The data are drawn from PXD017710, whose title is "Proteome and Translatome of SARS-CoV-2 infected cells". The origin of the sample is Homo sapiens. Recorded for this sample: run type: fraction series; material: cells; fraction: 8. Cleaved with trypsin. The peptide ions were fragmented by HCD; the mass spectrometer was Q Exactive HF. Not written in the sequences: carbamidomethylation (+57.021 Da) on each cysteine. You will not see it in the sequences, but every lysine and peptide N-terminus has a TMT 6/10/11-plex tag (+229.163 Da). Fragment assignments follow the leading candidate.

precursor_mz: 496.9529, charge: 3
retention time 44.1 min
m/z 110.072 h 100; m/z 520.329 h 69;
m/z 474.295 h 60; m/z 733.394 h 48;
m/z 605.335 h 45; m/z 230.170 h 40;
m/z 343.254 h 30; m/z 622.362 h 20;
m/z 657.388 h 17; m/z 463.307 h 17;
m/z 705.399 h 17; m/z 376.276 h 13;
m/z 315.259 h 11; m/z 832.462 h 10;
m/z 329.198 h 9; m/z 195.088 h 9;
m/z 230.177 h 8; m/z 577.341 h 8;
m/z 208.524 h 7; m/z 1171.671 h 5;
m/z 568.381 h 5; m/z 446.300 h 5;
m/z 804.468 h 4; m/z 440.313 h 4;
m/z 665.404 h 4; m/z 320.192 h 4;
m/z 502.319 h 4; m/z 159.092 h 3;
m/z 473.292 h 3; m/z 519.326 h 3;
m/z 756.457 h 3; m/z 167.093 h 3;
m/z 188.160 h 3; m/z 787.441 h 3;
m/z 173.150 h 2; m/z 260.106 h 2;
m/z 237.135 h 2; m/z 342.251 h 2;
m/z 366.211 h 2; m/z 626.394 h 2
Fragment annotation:
- y1 +K, 376.276
- y2 +S, 463.307
- y3 +G, 520.329
- y4 +H, 657.388
- y4 2+, 329.198
- y5 +V, 756.457
- b1 +I, 343.254
- b2 +M, 474.295
- b3 +M, 605.335
- b4 +Q, 733.394
- b5 +V, 832.462
- y3-H2O, 502.319
- y4-H2O 2+, 320.192
- a1, 315.259
- a2, 446.300
- a3, 577.341
- a4, 705.399
- a5, 804.468
- HG-CO internal, 167.093
- HG internal, 195.088
- VH internal, 237.135
- MQ internal, 260.106
- imm(H), 110.072
- cleaved tag, 230.170
Peptide call: IMMQVHGSK
Confidence in the match: confident, 99%
Formula: C59[13C]8H115N15[15N]2O16S2
Mass error: +0.7 ppm
Bonds covered: 8 of 8
Protein match: Mitochondrial adenyl nucleotide antiporter SLC25A24 (SLC25A24, Q6NUK1)
Protein positions: 220-228
Protein's organism: Homo sapiens
Observed mass: 1487.837 Da